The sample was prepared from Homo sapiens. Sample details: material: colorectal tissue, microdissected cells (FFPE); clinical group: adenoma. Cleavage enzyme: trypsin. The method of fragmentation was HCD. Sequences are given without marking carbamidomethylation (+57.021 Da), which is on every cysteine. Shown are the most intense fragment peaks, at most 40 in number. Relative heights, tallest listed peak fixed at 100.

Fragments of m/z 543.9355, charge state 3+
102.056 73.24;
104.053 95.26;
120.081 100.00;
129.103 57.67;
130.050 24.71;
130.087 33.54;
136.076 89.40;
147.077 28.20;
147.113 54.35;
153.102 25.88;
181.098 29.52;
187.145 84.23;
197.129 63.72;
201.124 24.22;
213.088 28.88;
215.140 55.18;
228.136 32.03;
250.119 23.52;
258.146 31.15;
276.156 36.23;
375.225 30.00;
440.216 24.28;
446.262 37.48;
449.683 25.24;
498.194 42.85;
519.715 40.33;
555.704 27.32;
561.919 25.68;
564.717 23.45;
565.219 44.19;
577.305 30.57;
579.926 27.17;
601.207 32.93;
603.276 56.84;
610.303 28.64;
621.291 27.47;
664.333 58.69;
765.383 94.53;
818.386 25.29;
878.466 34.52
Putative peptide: ETLNYMLTSMAVEK [high, 99%]
Modified residues: none | Molecular formula: C70H116N16O24S2 | Calculated mass: 1628.7790 Da | Precursor mass error: +3.5 ppm | Intensity explained: 65% | Taxon: Homo sapiens
Explained peaks:
102.056: a1
104.053: M immonium
129.103: y1-H2O
130.087: y1-NH3
136.076: Y immonium
147.113: y1
187.145: internal TL-CO
197.129: internal TL-H2O
213.088: b2-H2O
215.140: internal TL
228.136: internal LN
258.146: y2-H2O
276.156: y2
375.225: y3
440.216: b4-H2O
446.262: y4
577.305: y5
603.276: b5-H2O
621.291: b5
664.333: y6
765.383: y7
878.466: y8